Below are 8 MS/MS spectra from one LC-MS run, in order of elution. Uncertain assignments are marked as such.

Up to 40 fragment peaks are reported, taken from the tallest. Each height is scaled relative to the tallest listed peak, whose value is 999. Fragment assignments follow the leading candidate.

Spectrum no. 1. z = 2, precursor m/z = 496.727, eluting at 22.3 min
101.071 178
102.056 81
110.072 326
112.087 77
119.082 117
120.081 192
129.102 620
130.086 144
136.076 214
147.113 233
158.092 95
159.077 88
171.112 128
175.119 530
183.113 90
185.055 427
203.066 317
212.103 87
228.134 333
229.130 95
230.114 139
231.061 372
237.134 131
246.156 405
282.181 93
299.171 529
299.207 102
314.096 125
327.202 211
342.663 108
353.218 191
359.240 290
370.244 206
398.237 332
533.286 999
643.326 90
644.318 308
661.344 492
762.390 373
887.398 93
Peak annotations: 101.07 Imm-Q, 112.09 Imm-R-NH3, 158.09 y1-NH3, 175.12 y1, 203.07 a2, 212.10 internal-TQ-H2O, 229.13 y2-NH3, 230.11 internal-TQ, 231.06 b2, 246.16 y2, 314.10 b3-H2O, 359.24 y3, 533.29 y4, 644.32 y5-NH3, 661.34 y5, 762.39 y6
Peptide: DDTQC[+71.0371]LAR, 0.90

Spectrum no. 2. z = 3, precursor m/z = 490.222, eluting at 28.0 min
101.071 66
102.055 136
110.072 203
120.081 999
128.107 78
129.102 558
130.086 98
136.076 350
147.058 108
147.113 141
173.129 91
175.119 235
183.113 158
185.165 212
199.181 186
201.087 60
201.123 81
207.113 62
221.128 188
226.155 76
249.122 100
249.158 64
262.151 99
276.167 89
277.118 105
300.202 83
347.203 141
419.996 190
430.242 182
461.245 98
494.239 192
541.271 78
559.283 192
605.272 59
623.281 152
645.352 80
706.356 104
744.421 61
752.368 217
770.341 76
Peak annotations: 110.07 Imm-H, 120.08 Imm-F, 129.10 y1-H2O, 130.09 y1-NH3, 147.11 y1, 185.17 a2, 770.34 y7-CH4SO
Peptide: VITFC[+71.0371]DHM[+15.9949]SNSK, 0.60; or none of these, 0.40

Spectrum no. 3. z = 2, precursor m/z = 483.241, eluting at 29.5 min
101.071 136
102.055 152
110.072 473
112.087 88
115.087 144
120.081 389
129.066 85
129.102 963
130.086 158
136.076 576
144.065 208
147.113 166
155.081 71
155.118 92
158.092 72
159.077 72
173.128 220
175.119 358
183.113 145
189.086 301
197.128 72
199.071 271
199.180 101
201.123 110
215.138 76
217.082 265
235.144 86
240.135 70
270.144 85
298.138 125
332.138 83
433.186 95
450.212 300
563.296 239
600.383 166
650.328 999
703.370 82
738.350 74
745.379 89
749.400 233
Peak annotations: 112.09 Imm-R-NH3, 158.09 y1-NH3, 175.12 y1, 189.09 a2, 199.07 b2-H2O, 217.08 b2, 298.14 b3-H2O, 332.14 y2-NH3, 433.19 y3-NH3, 450.21 y3, 563.30 y4, 650.33 y5, 749.40 y6
Peptide: DTVSITC[+71.0371]R, 0.90

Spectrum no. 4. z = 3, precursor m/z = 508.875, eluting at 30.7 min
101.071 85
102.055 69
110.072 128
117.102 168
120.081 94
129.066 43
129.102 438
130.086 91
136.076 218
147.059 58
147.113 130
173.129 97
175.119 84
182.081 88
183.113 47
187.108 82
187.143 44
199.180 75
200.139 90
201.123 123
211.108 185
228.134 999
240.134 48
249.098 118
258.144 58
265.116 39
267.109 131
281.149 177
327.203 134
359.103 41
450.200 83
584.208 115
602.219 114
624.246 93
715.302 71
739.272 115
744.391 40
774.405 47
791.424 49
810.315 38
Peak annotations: 102.06 a1, 110.07 Imm-H, 129.10 y1-H2O, 130.09 y1-NH3, 136.08 Imm-Y, 147.11 y1, 249.10 b2-H2O, 258.14 y2-H2O, 267.11 b2, 450.20 y3, 584.21 b5-H2O, 602.22 b5, 624.25 y4, 715.30 b6, 739.27 y5, 810.32 y6
Peptide: EHYGDLADC[+71.0371]C[+71.0371]EK, 0.90

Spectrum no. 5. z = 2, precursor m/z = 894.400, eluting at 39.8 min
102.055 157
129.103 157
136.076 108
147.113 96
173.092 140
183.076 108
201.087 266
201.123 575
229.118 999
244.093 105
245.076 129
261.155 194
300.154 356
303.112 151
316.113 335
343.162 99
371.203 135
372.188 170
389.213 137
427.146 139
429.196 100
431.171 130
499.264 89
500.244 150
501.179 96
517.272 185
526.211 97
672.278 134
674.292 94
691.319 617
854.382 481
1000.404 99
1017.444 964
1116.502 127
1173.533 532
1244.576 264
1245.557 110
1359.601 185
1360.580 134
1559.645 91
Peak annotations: 102.06 Imm-E, 129.10 y1-H2O, 136.08 Imm-Y, 147.11 y1, 173.09 internal-EA-CO, 183.08 internal-EA-H2O, 201.09 internal-EA, 201.12 a2, 229.12 b2, 244.09 internal-DAG, 245.08 internal-ED, 261.16 y2, 300.15 b3, 303.11 internal-C[+71.0371]Q, 316.11 internal-AED, 343.16 internal-DAGV, 371.20 y3-H2O, 372.19 y3-NH3, 389.21 y3, 429.20 b4, 431.17 internal-C[+71.0371]QQ, 499.26 y4-H2O, 500.24 y4-NH3, 501.18 internal-YYC[+71.0371], 517.27 y4, 526.21 b5-H2O, 672.28 b7, 674.29 y5-NH3, 691.32 y5, 854.38 y6, 1017.44 y7, 1116.50 y8, 1173.53 y9, 1244.58 y10, 1359.60 y11
Peptide: VEAEDAGVYYC[+71.0371]QQNK, 0.90

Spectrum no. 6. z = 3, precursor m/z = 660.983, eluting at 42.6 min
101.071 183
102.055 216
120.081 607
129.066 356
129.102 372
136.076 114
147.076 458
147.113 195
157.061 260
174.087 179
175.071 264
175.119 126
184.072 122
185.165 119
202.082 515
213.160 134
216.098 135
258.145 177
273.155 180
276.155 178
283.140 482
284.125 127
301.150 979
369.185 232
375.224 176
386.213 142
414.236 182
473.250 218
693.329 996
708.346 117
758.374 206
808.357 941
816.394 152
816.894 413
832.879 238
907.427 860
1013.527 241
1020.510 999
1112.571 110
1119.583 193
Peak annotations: 101.07 Imm-Q, 102.06 Imm-E, 120.08 Imm-F, 129.10 y1-H2O, 147.08 a2, 147.11 y1, 157.06 b2-H2O, 175.07 b2, 258.15 y2-H2O, 276.16 y2, 375.22 y3, 758.37 y13++, 1013.53 y9
Peptide: SSSGFTC[+71.0371]QVTHEGTIVEK, 0.90

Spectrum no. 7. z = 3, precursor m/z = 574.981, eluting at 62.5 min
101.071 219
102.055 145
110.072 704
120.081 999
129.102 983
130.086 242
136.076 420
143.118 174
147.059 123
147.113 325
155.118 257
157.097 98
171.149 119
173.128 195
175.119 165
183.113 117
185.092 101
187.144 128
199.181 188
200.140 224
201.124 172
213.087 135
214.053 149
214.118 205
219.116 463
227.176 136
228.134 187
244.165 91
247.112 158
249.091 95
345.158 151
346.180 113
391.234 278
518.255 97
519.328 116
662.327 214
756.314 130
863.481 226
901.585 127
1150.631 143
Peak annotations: 120.08 Imm-F, 129.10 y1-H2O, 130.09 y1-NH3, 147.11 y1, 183.11 b2-CH4SO, 219.12 a2, 247.11 b2, 345.16 internal-C[+71.0371]AV, 346.18 b3, 391.23 y3, 519.33 y4, 863.48 y7, 1150.63 y10
Peptide: M[+15.9949]VVNISSIC[+71.0371]AVKPFK, 0.90

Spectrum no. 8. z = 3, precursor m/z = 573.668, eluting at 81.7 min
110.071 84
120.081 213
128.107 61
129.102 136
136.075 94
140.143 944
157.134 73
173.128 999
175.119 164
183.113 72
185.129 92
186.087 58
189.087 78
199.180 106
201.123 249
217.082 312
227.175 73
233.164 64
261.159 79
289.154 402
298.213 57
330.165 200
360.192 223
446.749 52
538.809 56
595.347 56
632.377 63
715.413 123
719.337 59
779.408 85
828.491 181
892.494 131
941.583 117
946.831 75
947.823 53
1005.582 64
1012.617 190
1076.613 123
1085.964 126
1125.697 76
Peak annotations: 173.13 a2, 175.12 y1, 183.11 b2-H2O, 201.12 b2, 298.21 internal-IIA, 330.17 internal-LSE, 446.75 y7++, 538.81 y9++, 595.35 y10++, 632.38 y5, 715.41 y6-CH4SO, 779.41 y6, 828.49 y7-CH4SO, 892.49 y7, 941.58 y8-CH4SO, 1005.58 y8, 1012.62 y9-CH4SO, 1076.61 y9, 1125.70 y10-CH4SO
Peptide: SLSEIIAIIM(+15.99)ESLKR, 0.90

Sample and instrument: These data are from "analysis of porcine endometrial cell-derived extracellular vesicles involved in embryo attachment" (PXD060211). The biological source of the sample is Sus scrofa domesticus. EVs isolated from serum-free conditioned medium of primary endometrial cells; proteins separated by 12.5% SDS-PAGE, in-gel trypsin digestion; nano-RP C18 LC (100 min gradient) on Q Exactive Plus, DDA; emPAI quantification. Sample conditions: strain: primary endometrial cells; material: extracellular vesicles from cell culture medium; medium: DMEM without fetal bovine serum. The peptides result from digestion with trypsin.